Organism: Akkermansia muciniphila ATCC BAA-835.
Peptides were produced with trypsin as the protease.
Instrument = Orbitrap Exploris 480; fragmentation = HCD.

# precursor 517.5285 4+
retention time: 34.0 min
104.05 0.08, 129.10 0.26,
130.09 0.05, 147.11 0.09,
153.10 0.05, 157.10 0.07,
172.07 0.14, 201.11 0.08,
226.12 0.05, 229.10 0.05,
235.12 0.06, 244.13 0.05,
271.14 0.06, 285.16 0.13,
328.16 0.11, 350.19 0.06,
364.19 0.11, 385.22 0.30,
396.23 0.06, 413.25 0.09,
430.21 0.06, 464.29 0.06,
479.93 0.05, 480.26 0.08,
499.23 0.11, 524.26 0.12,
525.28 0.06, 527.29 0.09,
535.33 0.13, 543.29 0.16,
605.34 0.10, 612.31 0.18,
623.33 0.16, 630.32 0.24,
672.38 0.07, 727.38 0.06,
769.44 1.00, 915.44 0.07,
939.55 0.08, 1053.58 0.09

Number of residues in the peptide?
It contains 19 residues.

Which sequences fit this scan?
  DKWLSPMGVNGIPHAFAVK, 99%

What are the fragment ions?
147.11 y1
464.29 y4
535.33 y5
672.38 y6
769.44 y7
385.22 y7++
939.55 y9
1053.58 y10
527.29 y10++
605.34 y12++
479.93 y14+++
244.13 b2
430.21 b3
543.29 b4
630.32 b5
727.38 b6
364.19 b6++
915.44 b8
129.10 y1-H2O
130.09 y1-NH3
226.12 b2-H2O
525.28 b4-H2O
612.31 b5-H2O
157.10 int(GV)
172.07 int(NG)
201.11 int(PM-CO)
229.10 int(PM)
235.12 int(PH)
271.14 int(GVN)
285.16 int(NGI)
328.16 int(GVNG)
499.23 int(PMGVN)
524.26 int(PHAFA)
623.33 int(PHAFAV)
104.05 M immonium
480.26 y14+++ 13C

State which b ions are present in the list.
b2, b3, b4, b5, b6 and b8.